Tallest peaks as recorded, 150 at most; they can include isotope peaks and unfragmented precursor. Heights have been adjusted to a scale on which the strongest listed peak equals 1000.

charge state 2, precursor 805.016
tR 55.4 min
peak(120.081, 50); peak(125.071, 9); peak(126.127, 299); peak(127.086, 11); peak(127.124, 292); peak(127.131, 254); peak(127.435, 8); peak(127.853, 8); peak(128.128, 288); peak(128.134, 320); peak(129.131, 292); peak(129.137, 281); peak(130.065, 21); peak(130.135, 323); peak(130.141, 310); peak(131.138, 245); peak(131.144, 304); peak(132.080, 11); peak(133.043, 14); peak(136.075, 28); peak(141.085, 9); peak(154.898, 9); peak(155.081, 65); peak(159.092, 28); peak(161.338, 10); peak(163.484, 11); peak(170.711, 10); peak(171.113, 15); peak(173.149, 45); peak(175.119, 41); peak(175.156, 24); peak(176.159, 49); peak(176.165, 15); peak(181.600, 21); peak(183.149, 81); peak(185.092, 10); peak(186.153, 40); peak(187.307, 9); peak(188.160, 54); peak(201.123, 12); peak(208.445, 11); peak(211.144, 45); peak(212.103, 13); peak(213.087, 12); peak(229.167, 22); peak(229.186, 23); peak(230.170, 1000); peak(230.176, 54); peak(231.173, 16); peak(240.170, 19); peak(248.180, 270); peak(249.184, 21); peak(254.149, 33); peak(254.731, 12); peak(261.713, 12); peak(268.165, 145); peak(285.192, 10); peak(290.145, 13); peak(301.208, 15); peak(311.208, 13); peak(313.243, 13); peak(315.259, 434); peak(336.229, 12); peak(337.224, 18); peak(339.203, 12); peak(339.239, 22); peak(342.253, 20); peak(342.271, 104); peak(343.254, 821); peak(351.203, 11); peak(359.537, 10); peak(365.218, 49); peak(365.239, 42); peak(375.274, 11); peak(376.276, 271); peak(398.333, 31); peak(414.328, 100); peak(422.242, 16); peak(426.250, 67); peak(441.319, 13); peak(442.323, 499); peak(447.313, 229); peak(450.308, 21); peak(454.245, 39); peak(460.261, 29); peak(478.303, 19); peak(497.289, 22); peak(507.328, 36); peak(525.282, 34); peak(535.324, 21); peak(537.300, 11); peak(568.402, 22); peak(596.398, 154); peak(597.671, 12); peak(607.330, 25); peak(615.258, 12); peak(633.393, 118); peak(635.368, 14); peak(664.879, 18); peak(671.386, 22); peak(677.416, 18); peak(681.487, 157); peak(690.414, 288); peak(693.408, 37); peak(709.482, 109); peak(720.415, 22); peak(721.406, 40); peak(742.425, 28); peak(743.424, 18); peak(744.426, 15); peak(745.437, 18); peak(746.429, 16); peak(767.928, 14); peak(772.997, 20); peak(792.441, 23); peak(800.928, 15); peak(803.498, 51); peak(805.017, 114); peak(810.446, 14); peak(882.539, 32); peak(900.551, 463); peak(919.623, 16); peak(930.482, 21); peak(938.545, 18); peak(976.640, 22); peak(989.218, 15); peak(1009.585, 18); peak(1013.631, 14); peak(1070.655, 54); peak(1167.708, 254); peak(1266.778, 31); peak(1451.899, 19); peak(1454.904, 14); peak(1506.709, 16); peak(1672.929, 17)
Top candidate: (tmt)-IVPGLPLGWAK(tmt)
Confidence: very high
Alternatives: none
Calculated mass: 1608.0169 Da | Explained intensity: 80% | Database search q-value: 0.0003 | Protein's organism: Rattus norvegicus | Neutral mass: 1608.017 Da | Order not shown by the fragments: P6-L7
Fragment matches: 230.170 is whole tag, 343.254 is b1, 442.323 is b2, 900.551 is y6, 315.259 is a1, 130.135 is tag reporter, 128.134 is tag reporter, 130.141 is tag reporter, 131.144 is tag reporter, 126.127 is tag reporter, 127.124 is tag reporter, 129.131 is tag reporter, 128.128 is tag reporter, 690.414 is y4, 129.137 is tag reporter, 376.276 is y1, 1167.708 is y9, 127.131 is tag reporter, 131.138 is tag reporter, 447.313 is y2, 681.487 is a5, 596.398 is b4, 268.165 is int PGL, 633.393 is y3, 805.017 is parent^2, 709.482 is b5, 414.328 is a2, 183.149 is int LP-CO, 155.081 is int PG, 1070.655 is y8, 365.218 is int PGLP, 211.144 is int LP, 454.245 is int PLGW, 525.282 is int PLGWA, 254.149 is int VPG, 1266.778 is y10, 159.092 is immonium W, 568.402 is a4, 976.640 is b8, 535.324 is int PGLPLG, 478.303 is int PGLPL, 919.623 is b7, 231.173 is whole tag isotope, 171.113 is int GL, 1013.631 is y7, 127.086 is int PG-CO

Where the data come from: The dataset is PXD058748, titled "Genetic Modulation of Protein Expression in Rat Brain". The sample material stems from Rattus norvegicus. Sample conditions: material: whole brain. Enzyme used for proteolysis: trypsin. Recorded with HCD fragmentation (instrument: Orbitrap Fusion).